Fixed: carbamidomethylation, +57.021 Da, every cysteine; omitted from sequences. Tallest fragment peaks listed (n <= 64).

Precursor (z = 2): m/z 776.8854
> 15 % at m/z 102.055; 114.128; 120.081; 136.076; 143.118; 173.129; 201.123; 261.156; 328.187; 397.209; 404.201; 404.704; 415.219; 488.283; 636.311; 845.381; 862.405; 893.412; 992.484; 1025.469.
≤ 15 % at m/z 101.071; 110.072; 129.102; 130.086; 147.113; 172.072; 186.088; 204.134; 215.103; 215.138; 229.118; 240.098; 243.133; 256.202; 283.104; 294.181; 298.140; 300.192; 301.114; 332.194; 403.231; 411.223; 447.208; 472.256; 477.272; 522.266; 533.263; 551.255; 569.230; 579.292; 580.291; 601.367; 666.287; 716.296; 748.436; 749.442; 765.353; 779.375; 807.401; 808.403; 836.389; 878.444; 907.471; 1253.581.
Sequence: SLVDLYPENNNFK, probability 0.99
Modifications: none
Monoisotopic mass: 1551.7569 Da
Precursor error: -0.4 ppm
Intensity explained: 51%
Backbone bonds with an ion: 10 of 12
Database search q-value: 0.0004
Order not shown by the fragments: S1-L2
Fragment assignments:
  102.055 immonium E
  120.081 immonium F
  129.102 y1-H2O
  130.086 y1-NH3
  136.076 immonium Y
  147.113 y1
  173.129 a2
  201.123 b2
  215.103 internal VD
  229.118 internal DL
  294.181 y2
  300.192 b3
  328.187 internal LVD
  397.209 b4-H2O
  415.219 b4
  522.266 y4
  569.230 internal PENNN
  636.311 y5
  716.296 internal PENNNF
  765.353 y6
  845.381 y7-NH3
  862.405 y7
  1025.469 y8
  1253.581 y10

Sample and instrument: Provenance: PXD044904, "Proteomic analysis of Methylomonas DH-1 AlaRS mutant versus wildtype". The sample material stems from Methylomonas sp. The study asks why a single-point mutation (L219M) in alanyl-tRNA synthetase raises lactate tolerance in the methanotroph Methylomonas sp. DH-1. Whole-cell proteomes of strains carrying wild-type AlaRS or AlaRS L219M were compared under normal growth and lactate stress. Sample conditions: strain: DH-1; material: cells; medium: nitrate mineral salts medium with 20% methane. Proteolysis: trypsin. The measurements used Q Exactive Plus as the mass spectrometer and HCD for fragmentation.